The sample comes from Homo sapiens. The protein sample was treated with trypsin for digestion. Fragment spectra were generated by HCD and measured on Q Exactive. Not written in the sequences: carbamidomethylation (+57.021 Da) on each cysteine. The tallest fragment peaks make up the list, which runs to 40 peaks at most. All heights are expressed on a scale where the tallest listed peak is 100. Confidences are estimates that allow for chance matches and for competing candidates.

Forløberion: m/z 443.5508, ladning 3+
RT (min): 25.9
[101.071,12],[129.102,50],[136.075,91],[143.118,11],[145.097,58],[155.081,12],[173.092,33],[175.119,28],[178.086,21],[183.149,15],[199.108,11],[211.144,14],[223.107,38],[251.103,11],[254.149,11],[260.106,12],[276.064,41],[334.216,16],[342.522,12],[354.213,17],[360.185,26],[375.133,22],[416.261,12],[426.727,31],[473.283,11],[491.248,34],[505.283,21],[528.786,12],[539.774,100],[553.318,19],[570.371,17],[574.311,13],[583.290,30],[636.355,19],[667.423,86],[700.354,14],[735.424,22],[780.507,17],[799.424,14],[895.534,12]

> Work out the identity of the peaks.
136.075 immonium Y, 175.119 y1, 223.107 a2, 251.103 b2, 360.185 y8+++, 426.727 y6++, 491.248 y7++, 539.774 y8++, 574.311 y4-NH3, 583.290 y9++

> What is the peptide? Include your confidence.
  YSPENFPYRR [99%]
Probable second peptide in the scan: TAVCDIPPRGLK, 3+, precursor 442.91. Ions: 173.092 b2, 570.371 y5, 667.423 y6, 780.507 y7, 895.534 y8